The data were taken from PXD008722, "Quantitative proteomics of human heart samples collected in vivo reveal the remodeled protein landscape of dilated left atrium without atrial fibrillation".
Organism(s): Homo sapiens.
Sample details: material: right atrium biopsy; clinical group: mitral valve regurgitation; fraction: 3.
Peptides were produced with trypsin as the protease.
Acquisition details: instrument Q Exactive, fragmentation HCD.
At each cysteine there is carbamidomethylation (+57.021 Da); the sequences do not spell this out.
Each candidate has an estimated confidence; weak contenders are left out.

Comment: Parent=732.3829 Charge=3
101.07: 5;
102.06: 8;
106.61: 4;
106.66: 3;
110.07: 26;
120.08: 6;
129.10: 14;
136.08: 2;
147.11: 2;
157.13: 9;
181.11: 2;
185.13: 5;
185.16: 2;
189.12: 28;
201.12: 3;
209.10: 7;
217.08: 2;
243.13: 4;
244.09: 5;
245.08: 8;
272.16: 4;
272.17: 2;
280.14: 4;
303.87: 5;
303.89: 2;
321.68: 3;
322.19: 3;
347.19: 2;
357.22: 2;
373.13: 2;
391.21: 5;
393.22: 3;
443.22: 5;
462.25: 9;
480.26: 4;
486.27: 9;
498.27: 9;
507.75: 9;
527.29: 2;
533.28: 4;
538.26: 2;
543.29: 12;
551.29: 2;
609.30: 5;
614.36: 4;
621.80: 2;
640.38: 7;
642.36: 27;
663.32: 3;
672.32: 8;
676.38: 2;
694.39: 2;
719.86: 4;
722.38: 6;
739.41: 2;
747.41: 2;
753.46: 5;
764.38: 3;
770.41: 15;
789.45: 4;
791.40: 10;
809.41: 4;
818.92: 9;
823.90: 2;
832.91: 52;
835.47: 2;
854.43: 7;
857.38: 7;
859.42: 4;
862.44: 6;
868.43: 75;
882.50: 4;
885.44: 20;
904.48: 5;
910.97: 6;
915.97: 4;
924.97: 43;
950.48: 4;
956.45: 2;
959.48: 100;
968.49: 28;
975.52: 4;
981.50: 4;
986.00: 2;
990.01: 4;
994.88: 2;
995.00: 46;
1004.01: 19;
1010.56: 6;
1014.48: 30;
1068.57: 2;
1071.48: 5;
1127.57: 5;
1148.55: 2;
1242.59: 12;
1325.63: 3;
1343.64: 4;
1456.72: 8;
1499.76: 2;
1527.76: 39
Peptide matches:
- RSLEGVQDELDTLAHALSAIG	0.99
Modifications: none
Elemental formula: C93H155N27O34
Precursor error: +1.8 ppm
Explained intensity: 78%
Cleavages seen: 17 of 20
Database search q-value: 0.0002
Assignments: 189.12 y2; 347.19 y4; 739.41 y8; 1068.57 y11; 357.22 b3; 486.27 b4; 543.29 b5; 642.36 b6; 321.68 b6 2+; 770.41 b7; 885.44 b8; 443.22 b8 2+; 1014.48 b9; 507.75 b9 2+; 1127.57 b10; 1242.59 b11; 621.80 b11 2+; 1343.64 b12; 672.32 b12 2+; 1456.72 b13; 1527.76 b14; 764.38 b14 2+; 832.91 b15 2+; 868.43 b16 2+; 924.97 b17 2+; 968.49 b18 2+; 1004.01 b19 2+; 1325.63 b12-H2O; 663.32 b12-H2O 2+; 719.86 b13-H2O 2+; 823.90 b15-H2O 2+; 859.42 b16-H2O 2+; 915.97 b17-H2O 2+; 959.48 b18-H2O 2+; 995.00 b19-H2O 2+; 614.36 a6; 1499.76 a14; 157.13 int. LA-CO; 181.11 int. AH-CO; 185.13 int. LA; 201.12 int. SL; 209.10 int. AH; 217.08 int. DT; 243.13 int. LE; 244.09 int. QD; 245.08 int. DE; 272.16 int. ALS; 280.14 int. AHA; 322.19 int. LAH; 373.13 int. QDE; 393.22 int. LAHA; 101.07 imm Q; 102.06 imm E; 110.07 imm H